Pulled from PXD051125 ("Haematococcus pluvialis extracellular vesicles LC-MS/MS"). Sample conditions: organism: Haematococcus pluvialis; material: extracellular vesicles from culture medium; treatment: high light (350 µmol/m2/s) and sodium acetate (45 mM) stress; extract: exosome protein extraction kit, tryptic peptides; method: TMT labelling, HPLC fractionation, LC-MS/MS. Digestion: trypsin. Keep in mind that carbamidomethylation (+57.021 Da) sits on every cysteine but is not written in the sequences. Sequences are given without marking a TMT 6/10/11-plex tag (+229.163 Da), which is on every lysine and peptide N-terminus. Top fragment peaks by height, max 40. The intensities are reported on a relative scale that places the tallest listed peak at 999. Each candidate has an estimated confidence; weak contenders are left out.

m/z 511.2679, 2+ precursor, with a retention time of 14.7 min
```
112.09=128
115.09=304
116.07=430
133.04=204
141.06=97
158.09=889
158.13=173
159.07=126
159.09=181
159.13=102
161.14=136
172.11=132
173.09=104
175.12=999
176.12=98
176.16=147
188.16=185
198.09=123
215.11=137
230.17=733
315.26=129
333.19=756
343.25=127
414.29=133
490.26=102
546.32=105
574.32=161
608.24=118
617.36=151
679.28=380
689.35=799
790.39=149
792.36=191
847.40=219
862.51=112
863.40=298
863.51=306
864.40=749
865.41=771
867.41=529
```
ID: IACDTGR
Conf.: fairly high
PTMs: only the fixed ones
Elemental formula: C38[13C]4H73N12[15N]O14S
Theoretical neutral mass: 1020.5225 Da
Precursor mass error: -1.2 ppm
Explained intensity: 53%
Precursor neutral mass: 1020.521 Da
Marked peaks:
175.12,y1
158.09,y1-NH3
689.35,b4
333.19,y3
230.17,cleaved tag
679.28,y6
133.04,imm(C(cam))
574.32,b3
790.39,b5
215.11,y2-NH3
414.29,b2
315.26,a1
112.09,imm(R-NH3)
343.25,b1
159.07,int. TG
608.24,y5
546.32,a3
141.06,int. TG-H2O